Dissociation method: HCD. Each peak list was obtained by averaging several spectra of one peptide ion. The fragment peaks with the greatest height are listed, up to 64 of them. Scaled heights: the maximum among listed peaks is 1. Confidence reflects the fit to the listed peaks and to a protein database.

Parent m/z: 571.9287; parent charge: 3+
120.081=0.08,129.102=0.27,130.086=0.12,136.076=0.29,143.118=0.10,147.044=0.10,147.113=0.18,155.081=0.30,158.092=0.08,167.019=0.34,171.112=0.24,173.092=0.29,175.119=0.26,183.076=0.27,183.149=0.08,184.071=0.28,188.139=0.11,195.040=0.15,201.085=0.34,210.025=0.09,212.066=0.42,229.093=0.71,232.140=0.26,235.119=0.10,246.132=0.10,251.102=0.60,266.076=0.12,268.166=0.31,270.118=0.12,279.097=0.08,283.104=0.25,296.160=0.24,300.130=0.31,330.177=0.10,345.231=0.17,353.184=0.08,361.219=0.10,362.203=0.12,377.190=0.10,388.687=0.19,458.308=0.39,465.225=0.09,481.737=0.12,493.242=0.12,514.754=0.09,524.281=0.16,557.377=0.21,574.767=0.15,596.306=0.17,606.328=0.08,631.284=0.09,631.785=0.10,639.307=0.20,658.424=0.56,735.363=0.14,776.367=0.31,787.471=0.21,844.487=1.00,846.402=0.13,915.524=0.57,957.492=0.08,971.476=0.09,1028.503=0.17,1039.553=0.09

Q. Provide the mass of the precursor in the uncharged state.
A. It comes to 1712.764 Da, via (m/z − 1.00728) × 3.

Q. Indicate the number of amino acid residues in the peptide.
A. It contains 15 residues.

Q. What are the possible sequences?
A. {"EAIGY[+31.9898]ADSVHDYVSR": "almost certain, 99%"}

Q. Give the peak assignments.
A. 175.119 (y1 +R); 361.219 (y3 +VS); 524.281 (y4 +Y); 639.307 (y5 +D); 776.367 (y6 +H); 388.687 (y6^2); 481.737 (y8^2 +SV); 574.767 (y10^2 +AD); 201.085 (b2 +EA); 158.092 (y1-17); 183.076 (b2-18); 296.160 (b3-18); 353.184 (b4-18); 173.092 (a2); 136.076 (Imm-Y)

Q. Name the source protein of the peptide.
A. Bacterioferritin (bfr, P0ABD3), residues 103 to 117.

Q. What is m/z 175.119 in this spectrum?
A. The ion observed at m/z 175.119 is y1. It represents the last residue (R), charge 1+.